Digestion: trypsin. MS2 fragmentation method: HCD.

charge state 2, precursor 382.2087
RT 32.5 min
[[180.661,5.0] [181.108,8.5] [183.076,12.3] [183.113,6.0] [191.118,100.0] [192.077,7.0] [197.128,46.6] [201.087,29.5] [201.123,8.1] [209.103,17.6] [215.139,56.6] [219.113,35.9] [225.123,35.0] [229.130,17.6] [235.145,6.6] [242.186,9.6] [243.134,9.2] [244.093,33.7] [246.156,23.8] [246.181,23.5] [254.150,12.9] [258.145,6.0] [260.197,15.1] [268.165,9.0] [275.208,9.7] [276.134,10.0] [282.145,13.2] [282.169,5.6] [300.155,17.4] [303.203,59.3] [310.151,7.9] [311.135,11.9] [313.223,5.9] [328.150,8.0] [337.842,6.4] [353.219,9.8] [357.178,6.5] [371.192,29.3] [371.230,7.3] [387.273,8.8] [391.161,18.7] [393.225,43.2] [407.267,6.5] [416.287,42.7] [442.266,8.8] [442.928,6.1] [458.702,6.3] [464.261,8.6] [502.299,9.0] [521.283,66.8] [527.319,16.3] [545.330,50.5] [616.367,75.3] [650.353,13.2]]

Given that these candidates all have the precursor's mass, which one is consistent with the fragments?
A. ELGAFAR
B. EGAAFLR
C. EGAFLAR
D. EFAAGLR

A, sequence ELGAFAR. b and y ions that find a matching peak: 7 for A, 0 for B, 1 for C and 0 for D.

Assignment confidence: 0.95
Fragment annotation: 215.139: a2, 225.123: b2-H2O, 229.130: y2-NH3, 243.134: b2, 246.156: y2, 276.134: int. GAF, 282.145: b3-H2O, 300.155: b3, 371.192: b4, 393.225: y3, 464.261: y4, 521.283: y5